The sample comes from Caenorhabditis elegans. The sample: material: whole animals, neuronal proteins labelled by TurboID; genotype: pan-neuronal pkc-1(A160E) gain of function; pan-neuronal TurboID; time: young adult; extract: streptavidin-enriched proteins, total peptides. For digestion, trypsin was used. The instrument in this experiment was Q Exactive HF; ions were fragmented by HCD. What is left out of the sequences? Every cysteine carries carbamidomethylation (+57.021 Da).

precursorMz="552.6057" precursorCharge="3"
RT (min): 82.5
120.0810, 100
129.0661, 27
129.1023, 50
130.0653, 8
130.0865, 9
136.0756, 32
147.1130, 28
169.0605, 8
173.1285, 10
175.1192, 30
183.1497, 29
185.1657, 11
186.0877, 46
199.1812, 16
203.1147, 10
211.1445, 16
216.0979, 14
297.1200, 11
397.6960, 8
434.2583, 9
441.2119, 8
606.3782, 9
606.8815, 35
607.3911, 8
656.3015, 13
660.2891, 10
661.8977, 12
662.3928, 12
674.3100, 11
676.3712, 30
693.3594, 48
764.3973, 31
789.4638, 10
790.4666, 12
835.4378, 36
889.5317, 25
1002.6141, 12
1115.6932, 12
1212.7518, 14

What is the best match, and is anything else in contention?
SQKDNTFAAMQSSIK - 99%

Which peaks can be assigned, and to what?
imm F 120.0810
y1-18 129.1023
y1-17 130.0865
y1 147.1130
b2 216.0979
y4 434.2583
b4-18 441.2119
b6-18 656.3015
b6 674.3100
y6 693.3594
y7 764.3973
y8 835.4378

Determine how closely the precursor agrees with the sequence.
-1.9 ppm, based on a calculated m/z of 552.6068.